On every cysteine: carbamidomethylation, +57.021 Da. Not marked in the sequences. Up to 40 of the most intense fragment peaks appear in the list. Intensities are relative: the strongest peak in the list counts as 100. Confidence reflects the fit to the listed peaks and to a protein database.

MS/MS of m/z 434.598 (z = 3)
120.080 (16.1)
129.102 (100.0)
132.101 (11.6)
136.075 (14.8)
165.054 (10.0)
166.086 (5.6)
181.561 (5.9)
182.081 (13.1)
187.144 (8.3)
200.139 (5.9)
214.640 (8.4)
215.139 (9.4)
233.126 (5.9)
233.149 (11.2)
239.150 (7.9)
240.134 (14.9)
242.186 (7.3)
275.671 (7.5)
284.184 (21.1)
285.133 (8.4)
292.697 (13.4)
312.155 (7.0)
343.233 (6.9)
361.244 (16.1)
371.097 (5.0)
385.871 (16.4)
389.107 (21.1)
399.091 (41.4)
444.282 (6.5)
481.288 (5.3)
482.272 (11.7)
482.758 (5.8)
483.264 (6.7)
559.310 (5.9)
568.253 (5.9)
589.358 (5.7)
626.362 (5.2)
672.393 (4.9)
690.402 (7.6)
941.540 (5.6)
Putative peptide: KQKNIDTIKTL
Probability: 90%
Runners-up: -
Elemental formula: C57H104N16O18 | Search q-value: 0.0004
Interpreted peaks: 361.24 y3+, 120.08 b2-H2O++, 240.13 b2-NH3+, 482.27 b4-NH3+, 132.10 y1+, 233.15 y2+, 215.14 y2-H2O+, 239.15 b2-H2O+, 690.40 y6+, 343.23 y3-H2O+, 444.28 internal-TIKT, 941.54 b8+, 481.29 b4-H2O+, 672.39 y6-H2O+

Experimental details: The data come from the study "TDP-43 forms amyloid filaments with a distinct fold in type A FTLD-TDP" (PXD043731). The sample originates from Homo sapiens. enzyme=chymotrypsin. Which instrument and fragmentation? Orbitrap Eclipse and HCD.